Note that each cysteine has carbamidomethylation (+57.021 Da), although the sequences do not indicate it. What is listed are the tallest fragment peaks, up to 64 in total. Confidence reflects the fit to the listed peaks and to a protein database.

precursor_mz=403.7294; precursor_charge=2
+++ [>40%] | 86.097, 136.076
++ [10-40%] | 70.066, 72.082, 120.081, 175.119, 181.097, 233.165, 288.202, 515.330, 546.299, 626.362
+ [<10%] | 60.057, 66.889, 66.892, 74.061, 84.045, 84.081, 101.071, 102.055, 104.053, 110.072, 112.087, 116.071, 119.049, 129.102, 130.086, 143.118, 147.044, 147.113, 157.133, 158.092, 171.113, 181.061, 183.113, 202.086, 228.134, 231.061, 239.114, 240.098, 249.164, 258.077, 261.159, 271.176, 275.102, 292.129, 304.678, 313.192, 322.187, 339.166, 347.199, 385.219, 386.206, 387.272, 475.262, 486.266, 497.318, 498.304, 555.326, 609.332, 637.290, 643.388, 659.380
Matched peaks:
mz,ion
175.119,y1 +R
475.262,y5
546.299,y6 +A
659.380,y7 +L
261.159,b2 +FL
158.092,y1-NH3
385.219,b4-H2O
486.266,b5-H2O
233.165,a2
74.061,T immonium
86.097,L/I immonium
112.087,R-NH3 immonium
120.081,F immonium
Interpretation: FLAATGAR 45%; else FLAQTAR 10%; else another sequence or form 45%
More than one peptide fits the precursor and some of the fragments.
Observed mass: 805.444 Da

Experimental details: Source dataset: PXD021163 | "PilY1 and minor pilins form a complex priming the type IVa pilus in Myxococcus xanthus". Taxonomy: Myxococcus xanthus DK 1622. Digestion enzyme: trypsin. Data acquired on Q Exactive.